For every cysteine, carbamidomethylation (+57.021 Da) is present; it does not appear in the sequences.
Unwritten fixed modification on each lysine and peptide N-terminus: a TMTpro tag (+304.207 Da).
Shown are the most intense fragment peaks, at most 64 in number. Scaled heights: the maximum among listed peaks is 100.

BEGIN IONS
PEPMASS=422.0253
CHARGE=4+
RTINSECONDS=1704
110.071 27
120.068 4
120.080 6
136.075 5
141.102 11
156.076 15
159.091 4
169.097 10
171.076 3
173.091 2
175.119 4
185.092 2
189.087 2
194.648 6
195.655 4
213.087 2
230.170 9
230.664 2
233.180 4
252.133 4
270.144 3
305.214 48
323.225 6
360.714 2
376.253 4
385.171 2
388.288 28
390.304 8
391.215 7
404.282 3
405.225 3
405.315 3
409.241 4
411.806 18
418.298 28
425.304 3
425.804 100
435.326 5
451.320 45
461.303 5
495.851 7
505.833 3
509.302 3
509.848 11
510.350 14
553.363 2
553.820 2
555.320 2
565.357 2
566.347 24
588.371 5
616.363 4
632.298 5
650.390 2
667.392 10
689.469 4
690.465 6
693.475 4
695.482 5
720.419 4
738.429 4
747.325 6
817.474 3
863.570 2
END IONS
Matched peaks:
141.102 → internal PA-CO
169.097 → internal PA
173.091 → internal AT
252.133 → internal PAT-H2O
270.144 → internal PAT
305.214 → cleaved tag
360.714 → y(4)-H2O²⁺
385.171 → internal PATD
390.304 → a(1)
409.241 → y(5)-H2O²⁺
418.298 → b(1)
425.804 → b(2)²⁺
451.320 → y(1)
509.848 → b(4)²⁺
510.350 → b(4)²⁺ M+1
566.347 → y(2)
667.392 → y(3)
720.419 → y(4)-H2O
738.429 → y(4)
817.474 → y(5)-H2O
Leading candidate: LKPATDK (prob. 99%)
PTMs: only the fixed ones; Molecular formula: C58[13C]21H136N12[15N]6O20; Calculated mass: 1684.0705 Da; Mass error: +0.9 ppm; Share of listed intensity explained: 58%; Cleavages seen: 6 of 6; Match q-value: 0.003; Taxon: Homo sapiens; Neutral mass: 1684.072 Da; Stretches of unproven order: none

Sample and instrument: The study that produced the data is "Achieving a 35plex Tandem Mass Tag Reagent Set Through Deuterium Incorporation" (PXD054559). The sample comes from Homo sapiens. The sample: material: cells. The sample was digested using trypsin. Peptide fragmentation: HCD.